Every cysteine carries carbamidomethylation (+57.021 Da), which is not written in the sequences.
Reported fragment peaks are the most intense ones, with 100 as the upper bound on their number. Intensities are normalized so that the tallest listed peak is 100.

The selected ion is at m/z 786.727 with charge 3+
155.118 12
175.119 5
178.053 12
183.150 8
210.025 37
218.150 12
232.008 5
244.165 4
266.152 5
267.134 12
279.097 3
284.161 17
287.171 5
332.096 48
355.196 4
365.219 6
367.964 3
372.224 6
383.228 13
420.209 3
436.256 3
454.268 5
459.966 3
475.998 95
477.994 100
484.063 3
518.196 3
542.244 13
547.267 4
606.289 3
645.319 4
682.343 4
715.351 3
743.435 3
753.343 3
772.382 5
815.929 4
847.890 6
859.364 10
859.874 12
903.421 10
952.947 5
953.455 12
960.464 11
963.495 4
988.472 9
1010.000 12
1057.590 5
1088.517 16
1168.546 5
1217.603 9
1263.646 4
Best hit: [Delta:H(2)C(2)]-EKVAPLSEDFKGQMGPAAEEAK
Estimated confidence: 0.75
Measured neutral mass: 2357.159 Da
Assignments:
218.150: y2
266.152: b2-H2O
267.134: b2-NH3
284.161: b2
365.219: b3-H2O
383.228: b3
436.256: b4-H2O
454.268: b4
542.244: internal PLSED
547.267: y5
682.343: y13++
715.351: y7
772.382: y8
847.890: y16++
903.421: y9
952.947: y18++
988.472: y19++
1088.517: y11

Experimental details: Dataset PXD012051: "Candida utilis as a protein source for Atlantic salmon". The sample comes from Salmo salar. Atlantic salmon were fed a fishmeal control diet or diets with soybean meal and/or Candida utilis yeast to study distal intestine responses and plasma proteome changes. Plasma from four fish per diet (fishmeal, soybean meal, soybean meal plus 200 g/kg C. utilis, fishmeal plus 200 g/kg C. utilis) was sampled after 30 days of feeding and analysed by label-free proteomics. Cleaved with trypsin. Run on Q Exactive.